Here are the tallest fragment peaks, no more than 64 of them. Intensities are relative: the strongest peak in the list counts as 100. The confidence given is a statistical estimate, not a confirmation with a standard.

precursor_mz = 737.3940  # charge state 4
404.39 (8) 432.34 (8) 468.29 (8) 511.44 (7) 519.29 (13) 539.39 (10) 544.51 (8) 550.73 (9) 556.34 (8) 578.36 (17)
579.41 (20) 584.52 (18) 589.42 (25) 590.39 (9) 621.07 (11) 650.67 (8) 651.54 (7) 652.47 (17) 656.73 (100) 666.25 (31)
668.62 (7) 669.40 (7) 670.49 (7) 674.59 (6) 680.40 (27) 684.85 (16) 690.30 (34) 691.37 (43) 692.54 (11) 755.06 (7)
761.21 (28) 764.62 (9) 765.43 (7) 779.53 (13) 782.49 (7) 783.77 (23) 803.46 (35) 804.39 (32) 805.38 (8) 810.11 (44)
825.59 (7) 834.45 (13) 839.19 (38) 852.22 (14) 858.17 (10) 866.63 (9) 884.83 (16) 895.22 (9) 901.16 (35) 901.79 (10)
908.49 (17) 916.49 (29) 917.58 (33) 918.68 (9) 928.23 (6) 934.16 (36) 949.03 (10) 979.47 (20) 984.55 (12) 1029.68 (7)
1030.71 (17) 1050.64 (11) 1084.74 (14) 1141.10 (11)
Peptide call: GRTPVPARPPGAPGGPTTTQAAELFSGEVK
Estimated confidence: confident
Modifications: none; Calculated monoisotopic mass: 2945.5359 Da; Error: +3.7 ppm; From protein: General secretion pathway protein D (gspD, Q1D9E0); Neutral mass: 2945.547 Da; Residues the ladder does not order: G1-V5, P6-P10, G11-A12, P13-G15, P16-T17, G27-E28
What each peak is: y4 = 432.34 | b5 = 511.44 | y5 = 519.29 | b12 2+ = 579.41 | b21 3+ or b14 2+ = 656.73 | y6 = 666.25 | b15 2+ = 684.85 | y7 = 779.53 | b17 2+ = 783.77 | b18-H2O 2+ = 825.59 | b18 2+ = 834.45 | b26 3+ = 839.19 | b19 2+ = 884.83 | b28 3+ = 901.16 | y8 = 908.49 | b29 3+ = 934.16 | b20 2+ = 949.03 | y9 = 979.47 | b21 2+ = 984.55 | b10 = 1029.68 | y10 = 1050.64 | b23 2+ = 1084.74 | b24 2+ = 1141.10

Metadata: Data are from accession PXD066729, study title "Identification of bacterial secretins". Conditions of this sample: organism: Myxococcus xanthus; strain: DK1622; material: cell envelope. Digestion protease: trypsin. Acquisition details: instrument LTQ Orbitrap Elite, fragmentation CID. The fragment scans are low resolution (about ±0.5 m/z).